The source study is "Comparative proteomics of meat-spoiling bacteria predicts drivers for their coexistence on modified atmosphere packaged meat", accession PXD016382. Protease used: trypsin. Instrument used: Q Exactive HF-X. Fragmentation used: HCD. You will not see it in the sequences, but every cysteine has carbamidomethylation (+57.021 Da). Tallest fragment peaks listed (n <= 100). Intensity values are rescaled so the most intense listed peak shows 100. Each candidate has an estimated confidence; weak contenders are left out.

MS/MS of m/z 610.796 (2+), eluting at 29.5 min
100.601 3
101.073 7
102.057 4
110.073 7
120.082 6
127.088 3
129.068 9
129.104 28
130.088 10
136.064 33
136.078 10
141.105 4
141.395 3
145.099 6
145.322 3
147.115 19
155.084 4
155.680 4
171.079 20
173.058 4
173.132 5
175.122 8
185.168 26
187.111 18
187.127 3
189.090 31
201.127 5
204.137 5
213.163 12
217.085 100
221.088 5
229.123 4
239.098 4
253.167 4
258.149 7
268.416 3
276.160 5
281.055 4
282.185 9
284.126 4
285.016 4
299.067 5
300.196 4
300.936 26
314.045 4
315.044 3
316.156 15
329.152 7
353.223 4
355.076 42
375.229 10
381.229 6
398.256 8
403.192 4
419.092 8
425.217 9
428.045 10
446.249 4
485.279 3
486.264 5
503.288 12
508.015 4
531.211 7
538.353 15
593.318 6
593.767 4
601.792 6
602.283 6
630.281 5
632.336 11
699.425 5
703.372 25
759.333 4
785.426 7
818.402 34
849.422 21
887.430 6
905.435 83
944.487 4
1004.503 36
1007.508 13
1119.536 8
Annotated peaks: 147.115: y(1)+ +K, 276.160: y(2)+ +E, 375.229: y(3)+ +V, 503.288: y(4)+ +Q, 632.336: y(5)+ +E, 703.372: y(6)+ +A, 818.402: y(7)+ +D, 905.435: y(8)+ +S, 1004.503: y(9)+ +V, 1119.536: y(10)+ +D, 217.085: b(2)+ +TD, 316.156: b(3)+ +V, 403.192: b(4)+ +S, 129.104: y(1)-H2O+, 130.088: y(1)-NH3+, 258.149: y(2)-H2O+, 485.279: y(4)-H2O+, 486.264: y(4)-NH3+, 887.430: y(8)-H2O+, 189.090: a(2)+, 601.792: precursor-H2O++, 602.283: precursor-NH3++, 187.111: VS internal, 201.127: VE-CO internal, 229.123: VE internal, 329.152: AEQ internal, 101.073: imm Q, 102.057: imm E
Matches: {"TDVSDAEQVEK": 0.99}
PTMs: none
Intensity explained: 53%
Backbone bonds with an ion: 10 of 10
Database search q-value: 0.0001
Protein match: NAD(P)-dependent oxidoreductase (CNY62_07870, A0A1D2LFG5)
Order not fixed by the main ion series: none